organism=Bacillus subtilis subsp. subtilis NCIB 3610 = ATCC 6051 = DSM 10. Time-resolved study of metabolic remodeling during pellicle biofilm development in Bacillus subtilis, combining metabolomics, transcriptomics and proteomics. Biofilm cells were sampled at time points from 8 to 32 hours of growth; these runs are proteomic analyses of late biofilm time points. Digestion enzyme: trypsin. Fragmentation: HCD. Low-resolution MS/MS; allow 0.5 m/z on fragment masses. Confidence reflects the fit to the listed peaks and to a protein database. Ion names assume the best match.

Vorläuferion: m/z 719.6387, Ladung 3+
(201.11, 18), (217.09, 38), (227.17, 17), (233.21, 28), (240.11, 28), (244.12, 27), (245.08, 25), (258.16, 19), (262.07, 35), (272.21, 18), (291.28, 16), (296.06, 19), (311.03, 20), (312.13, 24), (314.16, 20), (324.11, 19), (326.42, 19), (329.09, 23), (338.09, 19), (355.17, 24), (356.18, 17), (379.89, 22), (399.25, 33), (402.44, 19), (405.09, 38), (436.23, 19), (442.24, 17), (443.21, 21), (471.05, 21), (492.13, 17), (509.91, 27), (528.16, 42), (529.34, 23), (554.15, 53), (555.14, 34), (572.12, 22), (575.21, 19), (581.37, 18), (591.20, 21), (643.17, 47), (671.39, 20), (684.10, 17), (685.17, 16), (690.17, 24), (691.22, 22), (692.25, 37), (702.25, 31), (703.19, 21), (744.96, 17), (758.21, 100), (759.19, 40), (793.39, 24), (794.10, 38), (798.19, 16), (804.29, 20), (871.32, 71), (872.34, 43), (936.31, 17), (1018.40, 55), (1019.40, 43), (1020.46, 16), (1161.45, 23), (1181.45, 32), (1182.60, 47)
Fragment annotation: 758.21 = y6; 871.32 = y7; 1018.40 = y8; 554.15 = b5-H2O; 643.17 = y5; 1019.40 = y8 isotope; 872.34 = y7 isotope; 528.16 = y4; 759.19 = y6 isotope; 262.07 = y2; 399.25 = y3; 1181.45 = y9; 509.91 = y8²⁺; 793.39 = y12²⁺; 329.09 = b3; 572.12 = b5; 591.20 = y9²⁺; 311.03 = b3-H2O; 671.39 = y10²⁺; 436.23 = y7²⁺; 744.96 = y11²⁺; 798.19 = b7-H2O
Rank 1: QAEQDPFC[Carbamidomethyl]YFIDDEHSR
Chance of being right: 0.99
Other possibilities: n/a
Modifications: carbamidomethylation on C8 | Share of listed intensity explained: 45% | Bonds covered: 12 of 16 | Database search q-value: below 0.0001 | Organism: Bacillus subtilis | Order not shown by the fragments: Q1-E3, Q4-D5, S16-R17